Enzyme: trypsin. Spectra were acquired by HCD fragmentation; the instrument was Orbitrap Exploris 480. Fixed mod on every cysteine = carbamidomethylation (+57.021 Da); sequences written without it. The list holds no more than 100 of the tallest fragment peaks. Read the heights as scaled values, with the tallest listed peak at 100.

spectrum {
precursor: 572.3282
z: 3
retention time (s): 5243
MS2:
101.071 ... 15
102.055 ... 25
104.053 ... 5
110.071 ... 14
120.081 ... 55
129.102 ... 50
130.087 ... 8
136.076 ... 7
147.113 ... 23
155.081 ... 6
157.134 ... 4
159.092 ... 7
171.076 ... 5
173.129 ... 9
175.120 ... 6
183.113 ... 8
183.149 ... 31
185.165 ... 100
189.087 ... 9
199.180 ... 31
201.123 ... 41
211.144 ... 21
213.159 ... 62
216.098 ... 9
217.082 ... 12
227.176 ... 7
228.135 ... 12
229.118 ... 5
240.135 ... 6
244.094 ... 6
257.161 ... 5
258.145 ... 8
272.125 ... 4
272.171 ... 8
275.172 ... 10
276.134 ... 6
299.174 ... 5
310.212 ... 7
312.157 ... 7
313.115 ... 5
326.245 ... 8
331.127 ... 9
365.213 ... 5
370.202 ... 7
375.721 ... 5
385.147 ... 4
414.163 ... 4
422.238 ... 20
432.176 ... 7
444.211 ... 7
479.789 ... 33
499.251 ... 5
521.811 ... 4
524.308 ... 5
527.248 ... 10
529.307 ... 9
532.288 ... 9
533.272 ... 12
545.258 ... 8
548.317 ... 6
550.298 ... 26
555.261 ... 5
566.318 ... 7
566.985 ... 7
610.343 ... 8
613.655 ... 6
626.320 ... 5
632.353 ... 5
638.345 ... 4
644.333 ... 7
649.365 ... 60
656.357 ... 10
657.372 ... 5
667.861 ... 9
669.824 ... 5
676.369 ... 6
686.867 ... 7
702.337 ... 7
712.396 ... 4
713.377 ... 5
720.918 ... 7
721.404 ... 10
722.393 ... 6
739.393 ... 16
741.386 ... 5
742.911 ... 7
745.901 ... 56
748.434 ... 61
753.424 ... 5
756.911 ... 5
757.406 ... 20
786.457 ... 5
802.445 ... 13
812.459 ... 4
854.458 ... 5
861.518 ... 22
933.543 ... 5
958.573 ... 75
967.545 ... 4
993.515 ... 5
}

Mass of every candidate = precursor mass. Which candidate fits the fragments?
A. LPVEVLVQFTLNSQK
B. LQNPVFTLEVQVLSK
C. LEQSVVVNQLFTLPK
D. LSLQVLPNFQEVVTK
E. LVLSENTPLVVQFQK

Candidate E: LVLSENTPLVVQFQK. b and y ion matches: 4 for A, 1 for B, 2 for C, 2 for D and 15 for E.

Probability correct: 99%
Marked peaks: 147.113 (y1); 275.172 (y2); 422.238 (y3); 550.298 (y4); 649.365 (y5); 748.434 (y6); 861.518 (y7); 958.573 (y8); 479.789 (y8^2+); 213.159 (b2); 326.245 (b3); 656.357 (b6); 757.406 (b7); 854.458 (b8); 967.545 (b9); 129.102 (y1-H2O); 130.087 (y1-NH3); 257.161 (y2-H2O); 258.145 (y2-NH3); 532.288 (y4-H2O); 533.272 (y4-NH3); 742.911 (y13-H2O^2+); 524.308 (b5-H2O); 638.345 (b6-H2O); 739.393 (b7-H2O); 185.165 (a2); 173.129 (int(LS-CO)); 183.113 (int(LS-H2O)); 183.149 (int(PL-CO)); 189.087 (int(SE-CO)); 201.123 (int(LS)); 211.144 (int(PL)); 216.098 (int(NT)); 217.082 (int(SE)); 228.135 (int(VQ)); 244.094 (int(EN)); 276.134 (int(QF)); 310.212 (int(PLV)); 313.115 (int(SEN-H2O)); 331.127 (int(SEN)); 444.211 (int(LSEN)); 101.071 (Q immonium); 102.055 (E immonium); 120.081 (F immonium)